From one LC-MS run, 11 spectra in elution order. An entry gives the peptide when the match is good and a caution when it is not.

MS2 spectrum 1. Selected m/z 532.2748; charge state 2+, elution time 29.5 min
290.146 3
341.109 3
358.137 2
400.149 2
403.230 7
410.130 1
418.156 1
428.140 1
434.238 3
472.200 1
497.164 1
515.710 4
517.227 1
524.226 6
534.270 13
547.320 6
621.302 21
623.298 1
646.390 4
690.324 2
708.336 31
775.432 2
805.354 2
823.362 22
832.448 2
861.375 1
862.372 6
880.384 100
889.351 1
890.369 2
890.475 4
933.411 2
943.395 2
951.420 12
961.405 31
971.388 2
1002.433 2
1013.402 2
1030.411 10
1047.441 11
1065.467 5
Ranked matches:
  SSGGEVITTGR (confidence 90%)
Mods: none
Measured neutral mass: 1062.535 Da
Order not shown by the fragments: S1-G3, T8-R11
Assignments:
b5-H2O: 400.15
b5: 418.16
y4: 434.24
b6: 517.23
y5: 547.32
y6: 646.39
y7: 775.43
y8: 832.45

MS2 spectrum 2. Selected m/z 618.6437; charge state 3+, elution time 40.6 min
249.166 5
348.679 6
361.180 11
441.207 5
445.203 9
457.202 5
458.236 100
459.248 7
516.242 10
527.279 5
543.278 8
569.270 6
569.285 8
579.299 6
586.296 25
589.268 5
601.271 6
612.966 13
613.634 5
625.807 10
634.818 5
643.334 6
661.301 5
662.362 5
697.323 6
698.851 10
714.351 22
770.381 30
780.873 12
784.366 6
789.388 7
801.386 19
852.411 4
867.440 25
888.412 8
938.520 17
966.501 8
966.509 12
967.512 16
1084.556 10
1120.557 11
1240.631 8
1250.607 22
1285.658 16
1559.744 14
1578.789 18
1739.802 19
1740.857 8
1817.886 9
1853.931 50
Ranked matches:
  LYQVHEPVSSQQPGER (confidence 99%)
Mods: none
Measured neutral mass: 1852.909 Da
Order not shown by the fragments: Q3-E6, G14-R16
Assignments:
y6-H2O 2+: 348.68
y3: 361.18
y4-NH3: 441.21
y4: 458.24
b9 2+: 527.28
y5-NH3: 569.27
y5: 586.30
parent-NH3 3+: 612.97
b11-H2O 2+: 625.81
b11 2+: 634.82
y6-NH3: 697.32
b12 2+: 698.85
y6: 714.35
b6: 770.38
y14-NH3 2+: 780.87
y7-NH3: 784.37
y14 2+: 789.39
y7: 801.39
b7: 867.44
y8: 888.41
b8: 966.50
y10: 1084.56
b11-H2O: 1250.61
y14-H2O: 1559.74
y15: 1740.86

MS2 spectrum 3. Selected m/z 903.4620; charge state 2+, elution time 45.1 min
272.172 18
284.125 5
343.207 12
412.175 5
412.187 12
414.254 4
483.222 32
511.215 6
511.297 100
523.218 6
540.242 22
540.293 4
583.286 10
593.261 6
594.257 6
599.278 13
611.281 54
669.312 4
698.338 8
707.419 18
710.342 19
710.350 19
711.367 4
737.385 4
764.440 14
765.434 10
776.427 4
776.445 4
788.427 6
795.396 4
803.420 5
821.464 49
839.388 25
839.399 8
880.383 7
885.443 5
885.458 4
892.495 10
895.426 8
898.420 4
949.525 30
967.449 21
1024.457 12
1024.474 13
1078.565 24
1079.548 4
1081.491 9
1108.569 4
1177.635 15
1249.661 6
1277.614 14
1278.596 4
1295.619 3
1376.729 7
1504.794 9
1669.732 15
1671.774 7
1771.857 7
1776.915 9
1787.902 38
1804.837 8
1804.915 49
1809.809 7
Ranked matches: not identified
Measured neutral mass: 1804.909 Da

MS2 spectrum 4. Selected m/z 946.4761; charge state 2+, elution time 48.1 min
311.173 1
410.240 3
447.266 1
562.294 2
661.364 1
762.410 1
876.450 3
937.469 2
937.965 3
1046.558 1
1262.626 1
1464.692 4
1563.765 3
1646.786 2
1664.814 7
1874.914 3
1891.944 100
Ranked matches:
  NITVSDDTVANTVDK(cam)SR (confidence 70%)
Measured neutral mass: 1890.938 Da
Assignments:
b3-H2O: 311.17
b4-H2O: 410.24
y3: 447.27
y4: 562.29
y5: 661.36
y6: 762.41
y7: 876.45
parent-H2O 2+: 937.47
parent-NH3 2+: 937.97
y9: 1046.56
y11: 1262.63
y13: 1464.69
y14: 1563.77
y15-H2O: 1646.79
y15: 1664.81
parent: 1891.94

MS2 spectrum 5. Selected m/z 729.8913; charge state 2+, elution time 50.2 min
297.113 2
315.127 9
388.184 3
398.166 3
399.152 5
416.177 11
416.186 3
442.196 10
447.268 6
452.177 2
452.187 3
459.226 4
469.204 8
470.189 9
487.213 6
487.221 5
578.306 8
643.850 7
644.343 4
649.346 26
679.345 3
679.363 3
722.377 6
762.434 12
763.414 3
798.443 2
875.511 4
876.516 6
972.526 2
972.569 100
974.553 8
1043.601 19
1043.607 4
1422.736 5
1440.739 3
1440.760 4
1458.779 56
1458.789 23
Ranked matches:
  TANEAPLLAMSK(cam)R (confidence 70%)
Measured neutral mass: 1457.768 Da
Assignments:
internal-ANE: 315.13
a4: 388.18
b4-H2O: 398.17
b4-NH3: 399.15
b4: 416.18
y3: 447.27
b5-H2O: 469.20
b5-NH3: 470.19
b5: 487.21
y4: 578.31
y11 2+: 643.85
y5: 649.35
b7-H2O: 679.35
y12 2+: 679.36
y6: 762.43
y7: 875.51
y8: 972.57
y9: 1043.60
parent: 1458.78

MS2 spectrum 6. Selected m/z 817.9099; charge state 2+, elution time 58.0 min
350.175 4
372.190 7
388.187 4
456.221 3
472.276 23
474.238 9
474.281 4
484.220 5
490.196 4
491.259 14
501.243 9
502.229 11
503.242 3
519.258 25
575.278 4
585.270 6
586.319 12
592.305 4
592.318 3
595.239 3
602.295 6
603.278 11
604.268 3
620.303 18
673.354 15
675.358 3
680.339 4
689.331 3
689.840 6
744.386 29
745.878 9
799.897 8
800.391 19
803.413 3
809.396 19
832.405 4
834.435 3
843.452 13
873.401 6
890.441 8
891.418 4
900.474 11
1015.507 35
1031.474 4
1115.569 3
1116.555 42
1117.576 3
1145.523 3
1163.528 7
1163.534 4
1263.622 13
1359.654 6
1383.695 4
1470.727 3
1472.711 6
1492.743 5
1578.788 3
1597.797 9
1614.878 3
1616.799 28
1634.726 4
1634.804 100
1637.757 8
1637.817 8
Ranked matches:
  GSLNFTN(deam)GVASNPDLK (confidence 99%)
Mods: deamidation on N7
Measured neutral mass: 1633.805 Da
Order not shown by the fragments: G1-S2, P13-K16
Assignments:
b4: 372.19
y4: 472.28
a5: 491.26
b5-H2O: 501.24
b5-NH3: 502.23
b5: 519.26
y5: 586.32
a6: 592.31
b6-H2O: 602.30
b6-NH3: 603.28
b6: 620.30
y6: 673.35
y13-H2O 2+: 680.34
y13 2+: 689.33
y7: 744.39
y14 2+: 745.88
parent-NH3 2+: 809.40
y8: 843.45
b9-H2O: 873.40
b9: 891.42
y9: 900.47
y10: 1015.51
b11-H2O: 1031.47
y11: 1116.56
b12-H2O: 1145.52
b12: 1163.53
y12: 1263.62
y13-H2O: 1359.65
parent: 1634.80

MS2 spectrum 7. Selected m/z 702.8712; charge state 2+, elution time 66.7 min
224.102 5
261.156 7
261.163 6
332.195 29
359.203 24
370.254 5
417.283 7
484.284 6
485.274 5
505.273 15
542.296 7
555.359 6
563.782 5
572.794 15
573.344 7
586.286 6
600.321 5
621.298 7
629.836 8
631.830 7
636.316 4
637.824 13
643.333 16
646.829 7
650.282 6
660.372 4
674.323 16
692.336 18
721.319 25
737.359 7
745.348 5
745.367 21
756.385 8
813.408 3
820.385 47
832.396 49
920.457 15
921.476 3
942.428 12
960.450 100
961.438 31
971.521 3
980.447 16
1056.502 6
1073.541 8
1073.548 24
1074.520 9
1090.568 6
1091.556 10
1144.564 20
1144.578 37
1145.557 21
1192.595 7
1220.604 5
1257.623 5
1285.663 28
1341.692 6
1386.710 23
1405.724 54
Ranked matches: no reliable match
Measured neutral mass: 1403.728 Da

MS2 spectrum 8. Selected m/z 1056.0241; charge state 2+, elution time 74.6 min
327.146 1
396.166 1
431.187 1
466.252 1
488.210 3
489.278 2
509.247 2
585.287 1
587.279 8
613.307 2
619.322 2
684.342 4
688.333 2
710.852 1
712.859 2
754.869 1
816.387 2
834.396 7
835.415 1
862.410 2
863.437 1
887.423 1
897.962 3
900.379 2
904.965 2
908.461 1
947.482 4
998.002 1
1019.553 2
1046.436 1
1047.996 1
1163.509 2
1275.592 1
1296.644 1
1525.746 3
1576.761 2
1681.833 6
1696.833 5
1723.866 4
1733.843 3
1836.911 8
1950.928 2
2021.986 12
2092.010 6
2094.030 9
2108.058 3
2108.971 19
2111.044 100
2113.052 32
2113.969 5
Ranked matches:
  GN(-nh3)YIGVTQANGQQLAFYQR (confidence 35%)
Measured neutral mass: 2110.034 Da
Assignments:
b4: 431.19
b5: 488.21
b6: 587.28
y4: 613.31
y5: 684.34
b7: 688.33
b8: 816.39
b9: 887.42
y7-NH3: 908.46

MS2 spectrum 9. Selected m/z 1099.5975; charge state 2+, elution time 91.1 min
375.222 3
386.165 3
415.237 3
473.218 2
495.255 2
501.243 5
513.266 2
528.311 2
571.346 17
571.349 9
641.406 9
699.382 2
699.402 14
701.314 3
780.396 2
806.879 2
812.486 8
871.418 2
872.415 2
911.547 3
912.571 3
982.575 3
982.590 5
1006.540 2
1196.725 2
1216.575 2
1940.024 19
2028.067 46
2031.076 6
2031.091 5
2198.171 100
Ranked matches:
  AVPASSTGEAMTLAVLQPVLDK (confidence 90%)
Mods: none
Measured neutral mass: 2197.180 Da
Order not shown by the fragments: A1-V2, P3-S6, T7-A10, T12-L13, P18-V19, L20-K22
Assignments:
y3: 375.22
b6-H2O: 495.26
b6: 513.27
y5: 571.35
y6: 699.40
y7: 812.49
b10: 871.42
b10 M+1: 872.42
y8: 911.55
y9: 982.59
y11: 1196.73
b13: 1216.58
y20: 2028.07
parent: 2198.17

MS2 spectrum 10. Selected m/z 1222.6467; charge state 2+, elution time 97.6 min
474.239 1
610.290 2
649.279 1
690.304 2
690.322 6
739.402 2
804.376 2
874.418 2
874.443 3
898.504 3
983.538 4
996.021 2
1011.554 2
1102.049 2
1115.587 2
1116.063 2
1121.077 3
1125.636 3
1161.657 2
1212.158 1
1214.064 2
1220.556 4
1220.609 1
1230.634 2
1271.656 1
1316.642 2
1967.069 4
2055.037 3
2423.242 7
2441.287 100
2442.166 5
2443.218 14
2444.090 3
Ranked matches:
  VIGVMGLDINLSNLQALSEQGNR isolated at M+3 (confidence 80%)
  VIGVMGLDINLSN(deam)LQALSEQGNR isolated at M+2 (confidence 5%)
A deamidated peptide is hard to tell from a heavier isotope of the unmodified one.
Measured neutral mass: 2443.279 Da (M+3 peak)
Assignments for the leading candidate:
y4: 474.24
y6: 690.32
y8: 874.44
b9: 898.50
y10: 1115.59
b11: 1125.64
parent-H2O 2+: 1212.16
y12: 1316.64
y19-H2O: 2055.04
parent: 2441.29

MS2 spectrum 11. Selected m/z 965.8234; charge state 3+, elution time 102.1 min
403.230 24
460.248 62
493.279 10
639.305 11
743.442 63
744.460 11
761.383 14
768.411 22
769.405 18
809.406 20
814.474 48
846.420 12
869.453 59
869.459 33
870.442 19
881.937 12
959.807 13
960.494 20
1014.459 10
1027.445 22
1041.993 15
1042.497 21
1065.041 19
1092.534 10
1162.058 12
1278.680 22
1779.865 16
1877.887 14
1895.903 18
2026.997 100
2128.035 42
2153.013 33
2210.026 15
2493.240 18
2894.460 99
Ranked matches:
  PNLPAFQTPPSQGWSTADWAGIIGDIR (confidence 90%)
Mods: none
Measured neutral mass: 2894.448 Da
Order not shown by the fragments: P1-A5, F6-Q7, P9-Q12, G13-D18, D25-R27
Assignments:
y3: 403.23
y4: 460.25
b5: 493.28
y7: 743.44
b7: 768.41
y15 2+: 809.41
y8: 814.47
b8: 869.45
parent-H2O 3+: 959.81
b18-H2O: 1877.89
b18: 1895.90
y19: 2027.00
y20: 2128.04
b20: 2153.01
b21: 2210.03
b24: 2493.24

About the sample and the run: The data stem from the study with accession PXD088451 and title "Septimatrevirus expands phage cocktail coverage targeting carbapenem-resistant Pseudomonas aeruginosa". Septimatrevirus and Pbunavirus phages were isolated and characterized for host range against carbapenem-resistant Pseudomonas aeruginosa, cytotoxicity and cocktail stability. Proteomics was used to characterize a purified phage preparation (virion proteins); a single run is deposited. Protease used: trypsin. The data come from timsTOF HT.